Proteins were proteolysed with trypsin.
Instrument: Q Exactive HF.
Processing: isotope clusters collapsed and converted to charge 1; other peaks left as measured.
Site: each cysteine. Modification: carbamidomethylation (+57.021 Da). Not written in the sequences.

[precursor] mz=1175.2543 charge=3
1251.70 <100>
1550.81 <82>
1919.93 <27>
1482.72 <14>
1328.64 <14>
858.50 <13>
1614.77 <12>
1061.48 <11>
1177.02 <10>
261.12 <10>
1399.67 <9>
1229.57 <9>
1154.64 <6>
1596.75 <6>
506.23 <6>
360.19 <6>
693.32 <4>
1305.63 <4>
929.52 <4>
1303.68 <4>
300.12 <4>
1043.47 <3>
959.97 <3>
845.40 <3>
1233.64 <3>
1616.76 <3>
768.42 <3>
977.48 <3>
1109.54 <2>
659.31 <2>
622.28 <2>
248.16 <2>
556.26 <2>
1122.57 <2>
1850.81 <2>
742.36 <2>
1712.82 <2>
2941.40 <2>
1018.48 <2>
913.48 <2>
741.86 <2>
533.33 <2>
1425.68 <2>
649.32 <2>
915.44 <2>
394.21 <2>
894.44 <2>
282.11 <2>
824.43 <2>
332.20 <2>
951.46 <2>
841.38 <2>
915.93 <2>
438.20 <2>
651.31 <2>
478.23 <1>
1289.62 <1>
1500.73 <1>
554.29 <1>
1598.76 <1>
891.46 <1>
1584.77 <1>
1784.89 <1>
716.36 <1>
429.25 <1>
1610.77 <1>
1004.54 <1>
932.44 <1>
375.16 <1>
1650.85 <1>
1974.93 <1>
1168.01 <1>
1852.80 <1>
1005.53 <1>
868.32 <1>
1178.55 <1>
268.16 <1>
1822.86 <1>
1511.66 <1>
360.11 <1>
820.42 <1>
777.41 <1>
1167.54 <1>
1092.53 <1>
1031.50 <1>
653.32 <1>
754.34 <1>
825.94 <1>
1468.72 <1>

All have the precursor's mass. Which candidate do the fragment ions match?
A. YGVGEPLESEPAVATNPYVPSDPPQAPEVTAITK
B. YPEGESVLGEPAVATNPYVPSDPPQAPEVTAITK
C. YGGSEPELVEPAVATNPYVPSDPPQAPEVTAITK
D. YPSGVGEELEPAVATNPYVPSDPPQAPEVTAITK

The answer is YGVGEPLESEPAVATNPYVPSDPPQAPEVTAITK, option A.

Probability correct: 0.99
Ion assignments: y2 = 248.16, int(PY) = 261.12, int(PAV) = 268.16, int(PSD-H2O) = 282.11, int(PSD) = 300.12, int(PYV) = 360.19, int(NPY) = 375.16, int(PPQA) = 394.21, int(DPPQ) = 438.20, a5 = 478.23, b5 = 506.23, y5 = 533.33, int(PAVATN) = 554.29, int(PLESE) = 556.26, int(PSDPPQ) = 622.28, int(PYVPSD) = 659.31, b7 = 716.36, b8 = 845.40, y8 = 858.50, y9 = 929.52, b9 = 932.44, b10-H2O = 1043.47, b10 = 1061.48, y11 = 1154.64, b12 = 1229.57, y12 = 1251.70, b13 = 1328.64, b14 = 1399.67, b15-H2O = 1482.72, b15 = 1500.73, y15 = 1550.81, b16-H2O = 1596.75, b16 = 1614.77